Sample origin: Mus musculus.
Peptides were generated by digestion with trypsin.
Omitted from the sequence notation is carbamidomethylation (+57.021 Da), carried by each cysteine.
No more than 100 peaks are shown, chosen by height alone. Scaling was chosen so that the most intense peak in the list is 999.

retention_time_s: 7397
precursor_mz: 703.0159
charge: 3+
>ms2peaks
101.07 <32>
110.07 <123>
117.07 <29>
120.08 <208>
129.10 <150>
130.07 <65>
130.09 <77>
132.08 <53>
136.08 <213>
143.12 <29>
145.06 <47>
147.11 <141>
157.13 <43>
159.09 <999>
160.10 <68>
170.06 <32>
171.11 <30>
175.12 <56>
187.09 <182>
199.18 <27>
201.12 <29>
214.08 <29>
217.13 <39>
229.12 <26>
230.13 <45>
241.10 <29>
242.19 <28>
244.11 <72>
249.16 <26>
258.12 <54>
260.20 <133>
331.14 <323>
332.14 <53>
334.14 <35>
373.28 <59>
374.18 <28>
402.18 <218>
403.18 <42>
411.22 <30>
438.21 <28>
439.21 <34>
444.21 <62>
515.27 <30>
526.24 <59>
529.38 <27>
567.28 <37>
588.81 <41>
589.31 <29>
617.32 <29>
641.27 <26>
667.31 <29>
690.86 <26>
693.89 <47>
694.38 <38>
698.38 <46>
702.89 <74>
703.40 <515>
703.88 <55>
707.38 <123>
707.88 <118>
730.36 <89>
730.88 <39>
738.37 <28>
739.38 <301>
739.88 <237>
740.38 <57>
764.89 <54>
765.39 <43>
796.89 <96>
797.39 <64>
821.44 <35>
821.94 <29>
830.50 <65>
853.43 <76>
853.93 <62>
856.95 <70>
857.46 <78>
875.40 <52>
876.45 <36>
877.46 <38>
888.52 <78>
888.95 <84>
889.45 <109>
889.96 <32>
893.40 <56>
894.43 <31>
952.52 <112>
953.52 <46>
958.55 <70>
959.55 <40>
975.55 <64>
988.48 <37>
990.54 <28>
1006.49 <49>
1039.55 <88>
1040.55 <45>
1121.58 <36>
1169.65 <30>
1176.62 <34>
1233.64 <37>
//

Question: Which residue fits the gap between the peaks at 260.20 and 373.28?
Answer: The spacing of 113.08 matches leucine or isoleucine (L/I), whose residue mass is 113.08.

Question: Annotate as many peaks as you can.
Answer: 147.11 -> y1 +K, 260.20 -> y2 +L, 373.28 -> y3 +L, 952.52 -> y8, 1039.55 -> y9 +S, 588.81 -> y10(2+) +H, 617.32 -> y11(2+) +G, 690.86 -> y12(2+) +F, 739.38 -> y13(2+) +P, 796.89 -> y14(2+) +D, 853.43 -> y15(2+) +I, 888.95 -> y16(2+) +A, 145.06 -> b2 +SG, 331.14 -> b3 +W, 402.18 -> b4 +A, 129.10 -> y1-H2O, 130.09 -> y1-NH3, 242.19 -> y2-H2O, 888.52 -> y8-CH4SO, 975.55 -> y9-CH4SO, 707.38 -> y13-CH4SO(2+), 764.89 -> y14-CH4SO(2+), 821.44 -> y15-CH4SO(2+), 856.95 -> y16-CH4SO(2+), 117.07 -> a2, 374.18 -> a4, 201.12 -> internal ID-CO, 229.12 -> internal ID, 230.13 -> internal WA-CO, 244.11 -> internal GW, 258.12 -> internal WA, 439.21 -> internal PFGH, 526.24 -> internal PFGHS, 110.07 -> immonium H, 120.08 -> immonium F, 136.08 -> immonium Y, 159.09 -> immonium W, 160.10 -> immonium W iso1, 332.14 -> b3 iso1, 403.18 -> b4 iso1, 589.31 -> y10(2+) iso1, 707.88 -> y13-CH4SO(2+) iso1, 739.88 -> y13(2+) iso1, 740.38 -> y13(2+) iso2, 765.39 -> y14-CH4SO(2+) iso1, 797.39 -> y14(2+) iso1, 821.94 -> y15-CH4SO(2+) iso1, 853.93 -> y15(2+) iso1, 857.46 -> y16-CH4SO(2+) iso1, 889.45 -> y16(2+) iso1, 953.52 -> y8 iso1, 1040.55 -> y9 iso1

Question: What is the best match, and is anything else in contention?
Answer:
- SGWAIDPFGHSPTM[Oxidation]AYLLK (confidence 99%)

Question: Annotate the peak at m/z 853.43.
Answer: m/z 853.43 represents y15(2+), namely the last 15 residues (IDPFGHSPTMAYLLK), charge 2+.

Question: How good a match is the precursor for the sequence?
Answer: m/z (calc) = 703.0154; error = +0.7 ppm.

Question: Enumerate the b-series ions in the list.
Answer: b2, b3 and b4.

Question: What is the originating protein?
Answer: Alpha-mannosidase 2 (Man2a1, P27046), residues 283 to 301.